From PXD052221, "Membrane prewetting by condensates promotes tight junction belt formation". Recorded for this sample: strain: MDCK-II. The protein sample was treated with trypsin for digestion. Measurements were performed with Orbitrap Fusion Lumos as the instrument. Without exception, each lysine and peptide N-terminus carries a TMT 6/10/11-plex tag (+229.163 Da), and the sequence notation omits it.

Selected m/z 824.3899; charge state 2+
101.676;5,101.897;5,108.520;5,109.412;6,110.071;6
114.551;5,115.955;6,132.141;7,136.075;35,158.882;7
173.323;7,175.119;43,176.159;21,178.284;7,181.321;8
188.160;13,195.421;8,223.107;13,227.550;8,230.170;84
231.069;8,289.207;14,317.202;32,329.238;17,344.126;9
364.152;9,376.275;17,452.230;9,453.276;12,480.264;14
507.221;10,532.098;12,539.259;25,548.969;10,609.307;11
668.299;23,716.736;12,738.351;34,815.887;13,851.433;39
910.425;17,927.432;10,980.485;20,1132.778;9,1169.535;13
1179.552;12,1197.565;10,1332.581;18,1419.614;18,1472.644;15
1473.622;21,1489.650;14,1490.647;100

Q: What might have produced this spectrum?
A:
* SYEELEESYNR	0.99

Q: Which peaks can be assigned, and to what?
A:
imm. Y	136.075
y1	175.119
intact tag	230.170
a1	289.207
b1	317.202
y3	452.230
b2	480.264
y4	539.259
b3	609.307
y5	668.299
b4	738.351
b5	851.433
y7	910.425
b6	980.485

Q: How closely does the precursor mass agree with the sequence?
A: By calculation the m/z is 824.3886, which means an error of +1.6 ppm.